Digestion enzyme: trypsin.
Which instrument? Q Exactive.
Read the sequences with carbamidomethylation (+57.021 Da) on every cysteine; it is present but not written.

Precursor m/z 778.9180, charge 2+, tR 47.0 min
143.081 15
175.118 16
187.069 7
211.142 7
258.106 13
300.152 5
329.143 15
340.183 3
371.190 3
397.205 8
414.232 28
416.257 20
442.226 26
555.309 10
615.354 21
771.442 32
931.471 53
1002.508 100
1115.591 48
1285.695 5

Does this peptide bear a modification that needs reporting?
Yes, namely deamidation on Q3.

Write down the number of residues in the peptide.
Residues: 16.

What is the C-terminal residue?
Arginine, symbol R.

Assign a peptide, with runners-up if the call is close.
1. AAQ(+0.98)GLLACGVAQGALR (very high)

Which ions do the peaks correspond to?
{"y(10)": 1002.508, "y(9)": 931.471, "y(11)": 1115.591, "y(8)": 771.442, "a(5)": 414.232, "b(5)": 442.226, "y(6)": 615.354, "y(4)": 416.257, "y(1)": 175.118, "b(4)": 329.143, "b(2)": 143.081, "internal AQ(+0.98)G": 258.106, "b(6)": 555.309, "internal Q(+0.98)G": 187.069, "y(13)": 1285.695, "internal Q(+0.98)GL": 300.152, "internal AQ(+0.98)GL": 371.190}

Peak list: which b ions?
b2, b4, b5 and b6.

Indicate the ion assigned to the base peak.
The peak at m/z 1002.508 is assigned to y(10), which represents the last 10 residues (ACGVAQGALR), charge 1+.

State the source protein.
Peptidoglycan recognition protein 1 (PGLYRP1, O75594), residues 147 to 162.

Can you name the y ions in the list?
y1, y4, y6, y8, y9, y10, y11 and y13.